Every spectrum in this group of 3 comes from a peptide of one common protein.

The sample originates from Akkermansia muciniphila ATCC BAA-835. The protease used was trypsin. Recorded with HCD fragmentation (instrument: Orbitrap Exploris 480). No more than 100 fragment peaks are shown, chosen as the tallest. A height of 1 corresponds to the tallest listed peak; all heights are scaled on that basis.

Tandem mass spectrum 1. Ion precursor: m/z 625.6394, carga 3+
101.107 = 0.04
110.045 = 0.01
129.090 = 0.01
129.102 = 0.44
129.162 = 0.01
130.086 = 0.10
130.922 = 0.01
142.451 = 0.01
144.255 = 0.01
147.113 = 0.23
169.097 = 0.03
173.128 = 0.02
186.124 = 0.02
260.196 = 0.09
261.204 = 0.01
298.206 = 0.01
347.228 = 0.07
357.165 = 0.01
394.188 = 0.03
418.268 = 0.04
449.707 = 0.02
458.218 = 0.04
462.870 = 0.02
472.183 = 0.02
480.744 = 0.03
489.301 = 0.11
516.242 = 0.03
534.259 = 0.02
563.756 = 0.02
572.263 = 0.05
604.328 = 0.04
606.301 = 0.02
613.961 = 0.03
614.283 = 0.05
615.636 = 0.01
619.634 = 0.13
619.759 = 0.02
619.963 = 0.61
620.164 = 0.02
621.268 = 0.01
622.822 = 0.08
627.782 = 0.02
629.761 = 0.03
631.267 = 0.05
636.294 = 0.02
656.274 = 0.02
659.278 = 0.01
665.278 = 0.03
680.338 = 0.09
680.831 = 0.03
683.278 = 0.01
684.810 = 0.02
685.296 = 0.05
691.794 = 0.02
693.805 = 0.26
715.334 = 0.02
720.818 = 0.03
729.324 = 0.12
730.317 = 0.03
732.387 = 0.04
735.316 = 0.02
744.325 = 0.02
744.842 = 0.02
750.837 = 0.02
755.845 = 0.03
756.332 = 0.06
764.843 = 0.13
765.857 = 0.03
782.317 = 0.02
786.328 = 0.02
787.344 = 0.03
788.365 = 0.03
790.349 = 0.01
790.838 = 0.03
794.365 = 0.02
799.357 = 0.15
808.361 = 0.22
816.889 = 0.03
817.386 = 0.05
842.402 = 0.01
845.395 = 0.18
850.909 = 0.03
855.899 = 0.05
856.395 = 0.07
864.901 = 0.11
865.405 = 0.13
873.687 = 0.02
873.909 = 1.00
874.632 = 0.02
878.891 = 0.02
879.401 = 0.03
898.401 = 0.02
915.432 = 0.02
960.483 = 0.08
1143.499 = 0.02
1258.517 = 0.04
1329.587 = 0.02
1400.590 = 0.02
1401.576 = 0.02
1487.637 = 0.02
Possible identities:
1) KGGGSEDRQPMQDAASLK - firm, 99%
Annotation: 101.107 a1+ | 129.102 y1-H2O+ | 130.086 y1-NH3+ | 147.113 y1+ | 169.097 b2-NH3+ | 186.124 b2+ | 260.196 y2+ | 347.228 y3+ | 394.188 b8++ | 418.268 y4+ | 449.707 b9-NH3++ | 458.218 b9++ | 472.183 internal-PMQD | 480.744 y9++ | 489.301 y5+ | 516.242 b6+ | 563.756 b11-NH3++ | 572.263 b11++ | 604.328 y6+ | 619.634 parent-H2O+++ | 619.963 parent-NH3+++ | 622.822 y11++ | 627.782 b12-NH3++ | 631.267 b7+ | 636.294 b12++ | 680.338 y12++ | 685.296 b13-NH3++ | 693.805 b13++ | 720.818 b14-NH3++ | 729.324 b14++ | 732.387 y7+ | 755.845 b15-H2O++ | 756.332 b15-NH3++ | 764.843 b15++ | 788.365 y14++ | 799.357 b16-H2O++ | 808.361 b16++ | 816.889 y15++ | 817.386 y15++ isotope | 845.395 y16++ | 855.899 b17-H2O++ | 856.395 b17-NH3++ | 864.901 b17++ | 865.405 b17++ isotope | 873.909 y17++ | 898.401 b9-NH3+ | 915.432 b9+ | 960.483 y9+

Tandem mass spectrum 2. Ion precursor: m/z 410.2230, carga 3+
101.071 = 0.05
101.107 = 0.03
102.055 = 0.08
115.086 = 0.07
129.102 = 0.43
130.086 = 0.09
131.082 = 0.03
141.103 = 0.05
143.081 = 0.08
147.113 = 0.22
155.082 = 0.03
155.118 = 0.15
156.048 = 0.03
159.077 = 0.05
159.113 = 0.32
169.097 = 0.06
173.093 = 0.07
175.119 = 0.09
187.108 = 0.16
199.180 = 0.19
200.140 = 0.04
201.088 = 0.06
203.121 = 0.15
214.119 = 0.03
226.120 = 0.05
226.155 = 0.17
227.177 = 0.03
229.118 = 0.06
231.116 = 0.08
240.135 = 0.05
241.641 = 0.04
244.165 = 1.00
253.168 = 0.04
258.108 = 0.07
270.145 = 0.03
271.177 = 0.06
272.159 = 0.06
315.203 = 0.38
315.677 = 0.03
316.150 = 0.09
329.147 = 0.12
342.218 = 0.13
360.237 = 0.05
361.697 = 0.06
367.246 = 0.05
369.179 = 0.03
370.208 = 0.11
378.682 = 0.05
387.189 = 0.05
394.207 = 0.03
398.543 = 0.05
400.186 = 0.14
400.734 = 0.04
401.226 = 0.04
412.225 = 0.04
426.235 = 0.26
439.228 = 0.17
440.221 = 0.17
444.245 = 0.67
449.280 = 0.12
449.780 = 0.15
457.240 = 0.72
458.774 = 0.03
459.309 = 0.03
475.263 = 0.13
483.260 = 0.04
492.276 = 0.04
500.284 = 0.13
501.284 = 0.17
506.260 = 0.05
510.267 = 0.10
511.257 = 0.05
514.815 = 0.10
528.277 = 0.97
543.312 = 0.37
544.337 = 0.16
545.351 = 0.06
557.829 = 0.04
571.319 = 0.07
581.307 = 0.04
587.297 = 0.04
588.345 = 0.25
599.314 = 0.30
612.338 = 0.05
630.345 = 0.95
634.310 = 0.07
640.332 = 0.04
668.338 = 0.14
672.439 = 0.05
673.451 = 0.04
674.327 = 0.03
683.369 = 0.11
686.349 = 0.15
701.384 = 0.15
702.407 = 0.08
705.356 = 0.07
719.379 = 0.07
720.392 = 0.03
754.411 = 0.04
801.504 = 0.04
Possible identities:
1) KAAADAASVEAPK - firm, 99%
Annotation: 101.107 a1+ | 102.055 immonium E | 115.086 internal-AA-CO | 129.102 y1-H2O+ | 130.086 y1-NH3+ | 131.082 internal-AS-CO | 141.103 internal-AP-CO | 143.081 internal-AA | 147.113 y1+ | 159.077 internal-AS | 159.113 internal-SV-CO | 169.097 internal-AP | 173.093 internal-EA-CO | 187.108 internal-SV | 200.140 b2+ | 201.088 internal-EA | 214.119 internal-AAA | 226.155 y2-H2O+ | 229.118 internal-VE | 244.165 y2+ | 253.168 b3-H2O+ | 258.108 internal-AAD | 271.177 b3+ | 272.159 y5++ | 315.203 y3+ | 315.677 y6++ | 316.150 internal-SVE | 329.147 internal-AAAD | 342.218 b4+ | 387.189 internal-ASVE | 426.235 y4-H2O+ | 439.228 b5-H2O+ | 444.245 y4+ | 457.240 b5+ | 500.284 a6+ | 506.260 y11-H2O++ | 510.267 b6-H2O+ | 528.277 b6+ | 543.312 y5+ | 571.319 a7+ | 581.307 b7-H2O+ | 599.314 b7+ | 612.338 y6-H2O+ | 630.345 y6+ | 668.338 b8-H2O+ | 683.369 y7-H2O+ | 686.349 b8+ | 701.384 y7+ | 754.411 y8-H2O+

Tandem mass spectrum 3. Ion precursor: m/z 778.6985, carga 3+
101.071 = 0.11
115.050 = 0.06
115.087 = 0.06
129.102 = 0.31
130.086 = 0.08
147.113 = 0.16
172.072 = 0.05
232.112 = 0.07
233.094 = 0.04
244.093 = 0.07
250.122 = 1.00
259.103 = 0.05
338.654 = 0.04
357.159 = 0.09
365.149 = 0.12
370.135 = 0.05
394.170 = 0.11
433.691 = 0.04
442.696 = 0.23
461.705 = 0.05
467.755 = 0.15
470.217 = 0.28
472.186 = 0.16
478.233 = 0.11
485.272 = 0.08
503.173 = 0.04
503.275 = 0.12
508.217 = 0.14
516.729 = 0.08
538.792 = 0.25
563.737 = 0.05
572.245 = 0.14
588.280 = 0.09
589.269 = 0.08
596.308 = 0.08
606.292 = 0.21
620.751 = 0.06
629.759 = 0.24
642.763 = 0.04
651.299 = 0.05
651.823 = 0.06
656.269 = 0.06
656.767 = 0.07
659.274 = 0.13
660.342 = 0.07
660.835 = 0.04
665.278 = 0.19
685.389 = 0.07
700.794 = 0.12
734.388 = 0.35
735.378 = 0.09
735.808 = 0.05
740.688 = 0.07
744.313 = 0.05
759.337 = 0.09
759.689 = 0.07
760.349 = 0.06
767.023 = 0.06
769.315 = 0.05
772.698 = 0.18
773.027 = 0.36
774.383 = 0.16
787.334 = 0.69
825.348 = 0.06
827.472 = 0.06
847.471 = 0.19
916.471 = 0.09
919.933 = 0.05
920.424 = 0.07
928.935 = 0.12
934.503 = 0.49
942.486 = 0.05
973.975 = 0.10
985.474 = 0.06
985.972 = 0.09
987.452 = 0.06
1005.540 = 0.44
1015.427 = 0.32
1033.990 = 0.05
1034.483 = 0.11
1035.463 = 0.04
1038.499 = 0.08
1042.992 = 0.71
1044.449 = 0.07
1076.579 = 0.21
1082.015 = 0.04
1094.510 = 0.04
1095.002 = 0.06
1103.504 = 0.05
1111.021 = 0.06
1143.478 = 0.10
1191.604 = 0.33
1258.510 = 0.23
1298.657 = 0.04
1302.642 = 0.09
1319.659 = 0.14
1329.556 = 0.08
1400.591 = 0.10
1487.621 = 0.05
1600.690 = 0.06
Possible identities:
1) GGGSEDRQPMQDAASLKQLDCK - firm, 99%
Annotation: 101.071 immonium Q | 115.050 b2+ | 129.102 y1-H2O+ | 130.086 y1-NH3+ | 147.113 y1+ | 172.072 b3+ | 232.112 y2-H2O+ | 233.094 y2-NH3+ | 244.093 internal-QD | 250.122 y2+ | 259.103 b4+ | 357.159 internal-QPM | 365.149 y3+ | 370.135 b5-H2O+ | 394.170 b8++ | 433.691 b9-H2O++ | 442.696 b9++ | 467.755 y8++ | 472.186 internal-PMQD | 478.233 y4+ | 485.272 internal-KQLD | 503.173 b6+ | 503.275 y9++ | 508.217 b10++ | 538.792 y10++ | 563.737 b11-NH3++ | 572.245 b11++ | 588.280 y5-H2O+ | 589.269 y5-NH3+ | 596.308 y11++ | 606.292 y5+ | 620.751 b12-H2O++ | 629.759 b12++ | 651.823 y12-NH3++ | 656.269 b13-H2O++ | 656.767 b13-NH3++ | 659.274 b7+ | 665.278 b13++ | 700.794 b14++ | 734.388 y6+ | 740.688 y20+++ | 744.313 b15++ | 759.337 a8+ | 759.689 y21+++ | 772.698 parent-H2O+++ | 773.027 parent-NH3+++ | 774.383 y14++ | 787.334 b8+ | 847.471 y7+ | 916.471 y16++ | 919.933 b18-H2O++ | 920.424 b18-NH3++ | 928.935 b18++ | 934.503 y8+ | 973.975 y17++ | 985.474 b19++ | 985.972 b19++ isotope | 1005.540 y9+ | 1015.427 b10+ | 1033.990 b20-H2O++ | 1034.483 b20-NH3++ | 1038.499 y18++ | 1042.992 b20++ | 1076.579 y10+ | 1082.015 y19++ | 1143.478 b11+ | 1191.604 y11+ | 1258.510 b12+ | 1302.642 y12-NH3+ | 1319.659 y12+ | 1329.556 b13+ | 1400.591 b14+ | 1487.621 b15+ | 1600.690 b16+

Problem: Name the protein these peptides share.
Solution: Uncharacterized protein (Amuc_1129, B2UR70).

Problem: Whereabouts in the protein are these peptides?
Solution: KAAADAASVEAPK (42-54), KGGGSEDRQPMQDAASLK (173-190), GGGSEDRQPMQDAASLKQLDCK (174-195).

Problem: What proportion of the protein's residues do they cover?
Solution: The peptides include 36 of the 273 residues of the protein (13%).